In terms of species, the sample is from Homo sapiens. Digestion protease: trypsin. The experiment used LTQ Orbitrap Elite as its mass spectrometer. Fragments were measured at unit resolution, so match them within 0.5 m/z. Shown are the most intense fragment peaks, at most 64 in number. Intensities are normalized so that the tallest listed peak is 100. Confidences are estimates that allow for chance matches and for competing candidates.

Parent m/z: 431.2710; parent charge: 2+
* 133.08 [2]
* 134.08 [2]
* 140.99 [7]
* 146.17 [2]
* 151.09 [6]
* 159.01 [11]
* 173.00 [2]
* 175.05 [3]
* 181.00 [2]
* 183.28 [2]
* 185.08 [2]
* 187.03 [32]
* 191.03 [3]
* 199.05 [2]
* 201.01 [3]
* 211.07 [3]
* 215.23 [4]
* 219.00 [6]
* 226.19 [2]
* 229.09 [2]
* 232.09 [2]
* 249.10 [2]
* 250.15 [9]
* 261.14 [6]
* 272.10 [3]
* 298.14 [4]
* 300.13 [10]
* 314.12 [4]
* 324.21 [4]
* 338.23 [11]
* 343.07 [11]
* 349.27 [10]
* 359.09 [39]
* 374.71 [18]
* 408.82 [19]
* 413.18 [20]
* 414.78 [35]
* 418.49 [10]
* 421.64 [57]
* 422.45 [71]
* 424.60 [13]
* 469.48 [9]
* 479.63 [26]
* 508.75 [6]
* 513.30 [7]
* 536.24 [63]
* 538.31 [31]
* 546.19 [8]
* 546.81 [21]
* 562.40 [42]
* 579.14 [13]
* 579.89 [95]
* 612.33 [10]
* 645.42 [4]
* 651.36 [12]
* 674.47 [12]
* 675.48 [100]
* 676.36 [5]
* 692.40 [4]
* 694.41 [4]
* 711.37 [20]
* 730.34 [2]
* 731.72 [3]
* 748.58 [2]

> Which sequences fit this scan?
  GEINVVVK(+4), almost certain

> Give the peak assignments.
y1-H2O: 133.08
y1-NH3: 134.08
y1: 151.09
a2: 159.01
b2: 187.03
y2: 250.15
a3: 272.10
b3: 300.13
y6^2: 338.23
y3: 349.27
p-H2O^2: 422.45
b5: 513.30
y5: 562.40
b6: 612.33
y6: 675.48
y6+i: 676.36
b7-NH3: 694.41
b7: 711.37

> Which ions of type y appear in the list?
y1, y2, y3, y5 and y6.

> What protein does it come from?
C2 domain-containing protein 5 (C2CD5, Q86YS7), residues 120 to 127.

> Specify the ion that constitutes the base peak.
That peak, m/z 675.48, is y6: the last 6 residues (INVVVK), charge 1+.

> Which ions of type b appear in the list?
b2, b3, b5, b6 and b7.